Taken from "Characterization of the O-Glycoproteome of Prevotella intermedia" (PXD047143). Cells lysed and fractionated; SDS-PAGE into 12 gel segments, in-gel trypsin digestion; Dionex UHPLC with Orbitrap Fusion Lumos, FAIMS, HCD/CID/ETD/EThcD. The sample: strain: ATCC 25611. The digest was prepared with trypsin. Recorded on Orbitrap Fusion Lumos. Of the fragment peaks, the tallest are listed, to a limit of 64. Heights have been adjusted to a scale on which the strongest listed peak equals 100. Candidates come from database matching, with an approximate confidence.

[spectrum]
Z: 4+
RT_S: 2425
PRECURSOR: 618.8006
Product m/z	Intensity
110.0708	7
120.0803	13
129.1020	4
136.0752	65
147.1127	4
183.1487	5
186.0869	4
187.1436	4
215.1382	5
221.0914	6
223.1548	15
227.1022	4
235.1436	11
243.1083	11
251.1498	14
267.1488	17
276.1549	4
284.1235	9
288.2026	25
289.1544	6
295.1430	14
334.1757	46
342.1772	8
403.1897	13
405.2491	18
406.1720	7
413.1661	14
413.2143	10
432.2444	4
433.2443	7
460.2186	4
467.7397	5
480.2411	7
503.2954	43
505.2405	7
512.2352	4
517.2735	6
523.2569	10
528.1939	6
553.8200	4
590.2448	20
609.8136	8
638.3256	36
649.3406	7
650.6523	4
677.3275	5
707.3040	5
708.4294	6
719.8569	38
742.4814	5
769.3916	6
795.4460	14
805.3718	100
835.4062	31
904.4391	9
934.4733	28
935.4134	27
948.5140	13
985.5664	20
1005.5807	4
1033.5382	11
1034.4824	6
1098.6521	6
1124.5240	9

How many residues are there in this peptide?
22 amino acid residues.

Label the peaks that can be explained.
110.07 immonium H | 120.08 immonium F | 129.10 y1-18 | 136.08 immonium Y | 147.11 y1 | 186.09 internal GQ | 221.09 internal YG | 243.11 internal GGQ | 267.15 a2 | 276.15 y2 | 284.12 internal PGE | 295.14 b2 | 342.18 internal GGQV | 406.17 internal YGGQ | 413.17 internal PGEE | 413.21 y3 | 467.74 y8^2+ | 480.24 y13^3+ | 505.24 b4-18 | 512.24 internal PGEEV | 517.27 y9^2+ | 523.26 b4 | 609.81 y11^2+ | 638.33 y12^2+ | 649.34 y5 | 650.65 y18^3+ | 677.33 b6 | 719.86 y13^2+ | 769.39 y14^2+ | 835.41 y7 | 934.47 y8 | 935.41 b8 | 1033.54 y9 | 1034.48 b9

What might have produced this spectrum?
* FFIDPGEEVYGGQVVGEHVHEK, probability 99%
Probable second peptide in the scan: HIENLIIDIR, 2+, precursor 618.36. Ions: 251.15 b2 | 288.20 y2 | 742.48 y6 | 948.51 b8 | 985.57 y8 | 1098.65 y9